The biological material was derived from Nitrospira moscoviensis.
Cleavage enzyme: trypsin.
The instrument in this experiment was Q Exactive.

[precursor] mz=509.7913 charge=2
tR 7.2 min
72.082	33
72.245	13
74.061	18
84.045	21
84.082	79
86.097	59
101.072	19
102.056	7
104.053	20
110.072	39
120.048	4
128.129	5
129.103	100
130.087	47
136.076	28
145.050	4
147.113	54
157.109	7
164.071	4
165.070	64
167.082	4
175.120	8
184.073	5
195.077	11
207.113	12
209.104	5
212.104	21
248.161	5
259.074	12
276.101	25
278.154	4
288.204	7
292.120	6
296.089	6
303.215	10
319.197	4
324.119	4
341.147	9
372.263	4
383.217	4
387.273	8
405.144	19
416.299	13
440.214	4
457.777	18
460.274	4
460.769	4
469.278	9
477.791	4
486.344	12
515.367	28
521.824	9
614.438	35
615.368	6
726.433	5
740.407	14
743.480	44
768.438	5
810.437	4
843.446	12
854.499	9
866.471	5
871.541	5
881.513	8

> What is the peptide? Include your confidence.
M[+15.9949]QEVVLRK (99%)

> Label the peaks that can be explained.
y1 +K 147.113; y2 +R 303.215; y3 +L 416.299; y4 +V 515.367; y5 +V 614.438; y6 +E 743.480; y7 +Q 871.541; b2 +M[+15.9949]Q 276.101; b3 +E 405.144; y1-18 129.103; y1-17 130.087; b2-64 212.104; b2-17 259.074; b3-64 341.147; b4-64 440.214; a1 120.048; precursor-64(2+) 477.791; imm V 72.082; imm E-18 84.045; imm K-17 84.082; imm L/I 86.097; imm Q 101.072; imm E 102.056; imm M 104.053

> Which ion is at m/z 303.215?
The peak at m/z 303.215 is assigned to y2, which represents the last 2 residues (RK), charge 1+.

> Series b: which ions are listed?
b2 and b3.